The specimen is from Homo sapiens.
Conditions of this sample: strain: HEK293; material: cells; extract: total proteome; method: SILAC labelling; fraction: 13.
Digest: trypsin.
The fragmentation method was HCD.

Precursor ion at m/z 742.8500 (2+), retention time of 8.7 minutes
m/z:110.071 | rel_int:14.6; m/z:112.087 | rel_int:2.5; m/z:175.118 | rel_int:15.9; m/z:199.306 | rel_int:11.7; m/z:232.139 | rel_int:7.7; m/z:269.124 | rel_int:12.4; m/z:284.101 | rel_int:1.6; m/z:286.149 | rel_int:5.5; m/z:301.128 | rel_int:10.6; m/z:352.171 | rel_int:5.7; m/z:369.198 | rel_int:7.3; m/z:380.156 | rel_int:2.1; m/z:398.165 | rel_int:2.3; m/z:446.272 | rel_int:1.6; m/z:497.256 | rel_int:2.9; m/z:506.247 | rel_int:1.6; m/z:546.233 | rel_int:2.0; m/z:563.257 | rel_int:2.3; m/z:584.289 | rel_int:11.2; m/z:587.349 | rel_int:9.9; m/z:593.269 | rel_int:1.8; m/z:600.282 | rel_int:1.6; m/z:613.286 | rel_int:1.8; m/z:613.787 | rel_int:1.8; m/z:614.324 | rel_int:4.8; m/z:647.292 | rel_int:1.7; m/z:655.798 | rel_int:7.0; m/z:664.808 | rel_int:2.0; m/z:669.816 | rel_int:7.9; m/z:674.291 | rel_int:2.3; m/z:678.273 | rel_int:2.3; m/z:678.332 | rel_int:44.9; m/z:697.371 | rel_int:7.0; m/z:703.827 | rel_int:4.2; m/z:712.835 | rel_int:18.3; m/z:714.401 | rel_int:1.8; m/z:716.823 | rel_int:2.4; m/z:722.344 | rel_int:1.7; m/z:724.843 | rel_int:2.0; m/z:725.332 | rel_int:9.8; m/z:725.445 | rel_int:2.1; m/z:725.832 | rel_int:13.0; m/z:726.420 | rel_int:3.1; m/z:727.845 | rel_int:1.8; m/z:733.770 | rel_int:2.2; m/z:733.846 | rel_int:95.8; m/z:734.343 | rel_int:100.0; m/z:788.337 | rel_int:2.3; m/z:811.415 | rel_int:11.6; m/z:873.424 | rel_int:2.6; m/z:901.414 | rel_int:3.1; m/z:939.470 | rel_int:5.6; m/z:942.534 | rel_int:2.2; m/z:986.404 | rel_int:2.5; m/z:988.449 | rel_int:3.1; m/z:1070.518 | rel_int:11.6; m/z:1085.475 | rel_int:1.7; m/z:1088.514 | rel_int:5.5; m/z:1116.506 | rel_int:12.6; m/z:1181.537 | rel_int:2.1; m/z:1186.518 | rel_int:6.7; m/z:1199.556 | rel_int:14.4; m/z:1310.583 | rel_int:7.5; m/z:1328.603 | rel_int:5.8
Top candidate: EREMQNLSQHGR, 0.99
Formula: C58H97N23O21S
Monoisotopic mass: 1483.6950 Da
Backbone bonds with an ion: 11 of 11
Source protein: Secretory carrier-associated membrane protein 1 (SCAMP1, O15126)
Location: 105-116
Precursor neutral mass: 1483.685 Da
Stretches of unproven order: none
Assigned peaks: {"110.07": "imm. H", "112.09": "imm. R-NH3", "175.12": "y1", "232.14": "y2", "269.12": "b2-NH3", "286.15": "b2", "352.17": "y3-NH3", "369.20": "y3", "398.17": "b3-NH3", "497.26": "y4", "546.23": "b4", "584.29": "y5", "600.28": "y10++", "655.80": "b11++", "669.82": "y11-NH3++", "674.29": "b5", "678.33": "y11++", "697.37": "y6", "733.85": "p-H2O++", "734.34": "p-NH3++", "788.34": "b6", "811.42": "y7", "873.42": "a7", "901.41": "b7", "939.47": "y8", "988.45": "b8", "1070.52": "y9", "1088.51": "a9", "1116.51": "b9", "1181.54": "y10-H2O", "1199.56": "y10", "1310.58": "b11"}